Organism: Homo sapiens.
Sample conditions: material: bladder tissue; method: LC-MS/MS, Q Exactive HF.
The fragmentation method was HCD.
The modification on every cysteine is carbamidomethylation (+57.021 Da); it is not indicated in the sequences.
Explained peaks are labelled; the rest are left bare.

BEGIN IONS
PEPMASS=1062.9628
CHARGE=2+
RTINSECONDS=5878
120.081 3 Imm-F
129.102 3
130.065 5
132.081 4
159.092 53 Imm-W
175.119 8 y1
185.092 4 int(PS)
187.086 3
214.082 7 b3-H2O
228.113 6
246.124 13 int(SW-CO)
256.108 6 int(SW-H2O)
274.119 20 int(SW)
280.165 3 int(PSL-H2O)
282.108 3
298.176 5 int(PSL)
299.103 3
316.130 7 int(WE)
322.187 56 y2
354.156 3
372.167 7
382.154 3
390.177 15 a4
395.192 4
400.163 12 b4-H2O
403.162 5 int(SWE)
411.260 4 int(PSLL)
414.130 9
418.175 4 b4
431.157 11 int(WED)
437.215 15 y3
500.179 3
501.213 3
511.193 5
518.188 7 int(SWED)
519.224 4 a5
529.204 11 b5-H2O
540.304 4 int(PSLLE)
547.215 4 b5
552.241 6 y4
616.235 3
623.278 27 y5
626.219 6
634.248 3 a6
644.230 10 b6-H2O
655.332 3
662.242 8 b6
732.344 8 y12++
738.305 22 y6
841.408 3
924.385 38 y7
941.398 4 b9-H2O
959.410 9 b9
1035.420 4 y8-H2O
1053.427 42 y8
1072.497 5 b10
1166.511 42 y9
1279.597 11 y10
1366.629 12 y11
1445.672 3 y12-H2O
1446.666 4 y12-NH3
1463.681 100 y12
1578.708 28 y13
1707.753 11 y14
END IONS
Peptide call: GSSWEDPSLLEWDADDFR
Estimated confidence: high
Modified residues: none; Monoisotopic mass: 2123.9072 Da; Intensity explained: 89%; Source protein: RNA-binding protein 42 (RBM42, Q9BTD8); Precursor neutral mass: 2123.911 Da